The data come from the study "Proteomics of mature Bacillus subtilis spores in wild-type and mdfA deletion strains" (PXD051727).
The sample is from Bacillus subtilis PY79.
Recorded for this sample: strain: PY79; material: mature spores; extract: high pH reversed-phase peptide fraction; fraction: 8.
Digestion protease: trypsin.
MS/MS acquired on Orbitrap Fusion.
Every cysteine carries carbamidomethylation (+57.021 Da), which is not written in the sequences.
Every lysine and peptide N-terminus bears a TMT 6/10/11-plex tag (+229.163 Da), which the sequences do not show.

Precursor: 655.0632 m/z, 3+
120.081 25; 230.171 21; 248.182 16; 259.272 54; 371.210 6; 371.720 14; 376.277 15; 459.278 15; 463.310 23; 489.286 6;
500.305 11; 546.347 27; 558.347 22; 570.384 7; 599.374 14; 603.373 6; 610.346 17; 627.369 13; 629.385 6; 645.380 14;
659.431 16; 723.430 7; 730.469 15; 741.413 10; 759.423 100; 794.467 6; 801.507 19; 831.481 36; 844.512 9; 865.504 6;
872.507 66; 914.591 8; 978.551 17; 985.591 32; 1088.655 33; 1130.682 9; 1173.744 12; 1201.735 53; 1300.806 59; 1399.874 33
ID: ASAVSNILIAAIM[Oxidation]SK (confident, 99%)
Modified residues: oxidation on M13; Mass error: +4.5 ppm; Bonds covered: 12 of 14; From protein: Homoserine kinase (thrB, P04948)
Ion assignments:
120.081 25 <?>; 230.171 21 <whole tag>; 248.182 16 <?>; 259.272 54 <?>; 371.210 6 <?>; 371.720 14 <?>; 376.277 15 <y1>; 459.278 15 <b3>; 463.310 23 <y2>; 489.286 6 <?>;
500.305 11 <?>; 546.347 27 <y3-CH4SO>; 558.347 22 <b4>; 570.384 7 <?>; 599.374 14 <?>; 603.373 6 <?>; 610.346 17 <y3>; 627.369 13 <b5-H2O>; 629.385 6 <?>; 645.380 14 <b5>;
659.431 16 <y4-CH4SO>; 723.430 7 <y4>; 730.469 15 <y5-CH4SO>; 741.413 10 <b6-H2O>; 759.423 100 <b6>; 794.467 6 <y5>; 801.507 19 <y6-CH4SO>; 831.481 36 <?>; 844.512 9 <a7>; 865.504 6 <y6>;
872.507 66 <b7>; 914.591 8 <y7-CH4SO>; 978.551 17 <?>; 985.591 32 <b8>; 1088.655 33 <?>; 1130.682 9 <?>; 1173.744 12 <?>; 1201.735 53 <?>; 1300.806 59 <?>; 1399.874 33 <?>